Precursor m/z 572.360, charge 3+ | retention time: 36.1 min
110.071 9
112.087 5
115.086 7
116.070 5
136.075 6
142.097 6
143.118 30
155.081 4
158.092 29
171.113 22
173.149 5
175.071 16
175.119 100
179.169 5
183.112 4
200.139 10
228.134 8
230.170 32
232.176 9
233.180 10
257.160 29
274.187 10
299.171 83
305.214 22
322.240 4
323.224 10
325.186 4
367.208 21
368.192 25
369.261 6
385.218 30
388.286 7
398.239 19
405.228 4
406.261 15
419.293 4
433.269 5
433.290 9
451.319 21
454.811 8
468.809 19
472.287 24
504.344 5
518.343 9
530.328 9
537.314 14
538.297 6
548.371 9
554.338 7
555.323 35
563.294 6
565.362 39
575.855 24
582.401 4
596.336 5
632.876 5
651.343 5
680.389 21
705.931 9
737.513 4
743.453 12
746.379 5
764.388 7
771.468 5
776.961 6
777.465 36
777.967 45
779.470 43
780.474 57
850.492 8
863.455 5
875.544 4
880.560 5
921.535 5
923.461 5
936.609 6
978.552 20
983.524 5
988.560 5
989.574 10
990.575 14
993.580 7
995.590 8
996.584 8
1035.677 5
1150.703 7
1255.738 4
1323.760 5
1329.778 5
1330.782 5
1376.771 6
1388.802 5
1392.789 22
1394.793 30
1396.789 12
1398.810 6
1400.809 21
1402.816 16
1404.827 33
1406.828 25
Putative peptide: [+304.2071]-K[+304.2071]GAAVDGGK[+304.2071] (confidence 99%)
PTMs: a TMTpro tag on the N-terminus, a TMTpro tag on K1 and a TMTpro tag on K9; Elemental formula: C57[13C]21H134N14[15N]6O21; Explained intensity: 16%; Bond coverage: 7 of 8; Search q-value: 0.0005; Source protein: B-cell receptor-associated protein 31 (BCAP31, P51572); Protein's organism: Homo sapiens
Peak labels: {"565.362": "y3", "575.855": "b6(2+)", "305.214": "intact tag", "680.389": "y4", "451.319": "y1", "978.552": "y8", "468.809": "b4(2+)", "518.343": "b5(2+)", "433.290": "b3(2+)", "850.492": "y6", "1150.703": "b6", "369.261": "b1(2+)", "936.609": "b4", "1035.677": "b5", "632.876": "b8(2+)", "921.535": "y7", "737.513": "b1"}

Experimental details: This sample is of Homo sapiens origin. Enzyme: trypsin. Acquired on Orbitrap Exploris 480 with HCD.